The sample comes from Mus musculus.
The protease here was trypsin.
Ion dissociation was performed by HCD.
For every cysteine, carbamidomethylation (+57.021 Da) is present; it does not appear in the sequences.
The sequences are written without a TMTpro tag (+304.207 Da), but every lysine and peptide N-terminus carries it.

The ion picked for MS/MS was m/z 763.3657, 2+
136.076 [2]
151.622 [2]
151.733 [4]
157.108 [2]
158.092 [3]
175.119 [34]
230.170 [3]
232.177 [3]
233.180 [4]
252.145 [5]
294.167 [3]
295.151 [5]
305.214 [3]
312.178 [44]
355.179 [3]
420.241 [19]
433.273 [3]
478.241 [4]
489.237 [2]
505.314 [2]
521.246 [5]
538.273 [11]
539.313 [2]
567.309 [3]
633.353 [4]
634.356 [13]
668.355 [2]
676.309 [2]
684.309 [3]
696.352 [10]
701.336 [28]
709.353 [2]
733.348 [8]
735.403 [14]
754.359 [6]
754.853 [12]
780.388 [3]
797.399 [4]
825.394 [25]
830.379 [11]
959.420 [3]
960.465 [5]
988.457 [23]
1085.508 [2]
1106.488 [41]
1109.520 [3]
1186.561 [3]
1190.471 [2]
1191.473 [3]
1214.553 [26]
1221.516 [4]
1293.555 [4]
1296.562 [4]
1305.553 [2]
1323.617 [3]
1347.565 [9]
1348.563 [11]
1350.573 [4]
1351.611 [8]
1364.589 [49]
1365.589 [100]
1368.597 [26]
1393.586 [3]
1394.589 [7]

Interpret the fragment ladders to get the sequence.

The precursor sits at m/z 763.3657 with charge 2+, so the neutral mass is 1524.717 Da.

We read the y series from the C-terminus, starting from water plus a proton (19.018):
y1 175.119: +156.101 = R
y2 312.178: +137.059 = H
y4 538.273: +226.095 = a gap that could be E + P
y5 701.336: +163.063 = Y
y6 830.379: +129.043 = E
y7 959.420: +129.041 = E
y8 1106.488: +147.068 = F
MH+ minus the last y ion: 419.24 = D with the terminal +304.21

The b-ion series, read from the N-terminus, with a start of 1.007 (one proton):
b1 420.241: +419.234 = D with the terminal +304.21
b2 567.309: +147.068 = F
b3 696.352: +129.043 = E
b4 825.394: +129.042 = E
b5 988.457: +163.063 = Y
b6 1085.508: +97.051 = P
b7 1214.553: +129.045 = E
b8 1351.611: +137.058 = H
Last b ion to MH+ minus water: 156.10 = R

We match the spectrum to DFEEYPEHR, calculated mass 1524.717 Da.

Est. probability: 99%
Peaks accounted for:
136.076  immonium Y
157.108  y1-H2O
158.092  y1-NH3
175.119  y1
294.167  y2-H2O
295.151  y2-NH3
305.214  tag ion
312.178  y2
420.241  b1
521.246  y4-NH3
538.273  y4
539.313  a2
567.309  b2
668.355  a3
676.309  b8++
684.309  y5-NH3
696.352  b3
701.336  y5
754.359  parent-H2O++
754.853  parent-NH3++
797.399  a4
825.394  b4
830.379  y6
959.420  y7
960.465  a5
988.457  b5
1085.508  b6
1106.488  y8
1186.561  a7
1214.553  b7
1323.617  a8
1351.611  b8